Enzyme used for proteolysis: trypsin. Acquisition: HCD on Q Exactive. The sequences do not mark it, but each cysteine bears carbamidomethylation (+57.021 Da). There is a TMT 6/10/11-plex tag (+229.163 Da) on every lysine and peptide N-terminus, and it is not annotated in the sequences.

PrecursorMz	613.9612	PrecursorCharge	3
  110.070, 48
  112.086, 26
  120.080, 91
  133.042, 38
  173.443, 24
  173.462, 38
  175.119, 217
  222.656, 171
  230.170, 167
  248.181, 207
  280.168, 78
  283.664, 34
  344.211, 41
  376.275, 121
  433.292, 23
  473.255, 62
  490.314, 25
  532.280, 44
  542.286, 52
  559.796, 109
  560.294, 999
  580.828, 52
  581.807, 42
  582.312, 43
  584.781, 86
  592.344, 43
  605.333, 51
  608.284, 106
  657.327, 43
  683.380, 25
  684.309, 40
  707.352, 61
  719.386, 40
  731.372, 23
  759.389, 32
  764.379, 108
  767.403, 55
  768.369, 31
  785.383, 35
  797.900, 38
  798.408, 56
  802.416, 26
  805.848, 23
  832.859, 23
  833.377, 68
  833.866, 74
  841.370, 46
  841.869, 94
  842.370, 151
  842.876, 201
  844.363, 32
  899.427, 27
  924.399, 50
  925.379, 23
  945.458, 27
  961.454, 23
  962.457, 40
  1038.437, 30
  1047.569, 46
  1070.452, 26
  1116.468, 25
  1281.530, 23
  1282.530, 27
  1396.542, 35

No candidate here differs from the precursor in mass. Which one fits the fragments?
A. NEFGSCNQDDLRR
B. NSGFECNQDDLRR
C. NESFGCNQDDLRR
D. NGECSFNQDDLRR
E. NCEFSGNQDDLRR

Chosen: C (NESFGCNQDDLRR). Counting the matched b and y ions gives 13 for A, 11 for B, 15 for C, 10 for D and 10 for E.

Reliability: fairly confident, 90%
Fragment matches: 560.294 = b3, 175.119 = y1, 222.656 = y3^2+, 230.170 = intact tag, 764.379 = b5, 608.284 = precursor-NH3^3+, 120.080 = immonium F, 280.168 = y4^2+, 833.377 = b12^2+, 473.255 = b2, 707.352 = b4, 542.286 = b3-H2O, 924.399 = b6, 657.327 = y5-NH3, 344.211 = b1, 684.309 = y11^2+, 133.042 = immonium C(cam), 1396.542 = b10, 785.383 = y6-NH3, 1038.437 = b7, 899.427 = y7-NH3, 1282.530 = b9 M+1, 802.416 = y6, 112.086 = immonium R-NH3, 1116.468 = y9-NH3, 1281.530 = b9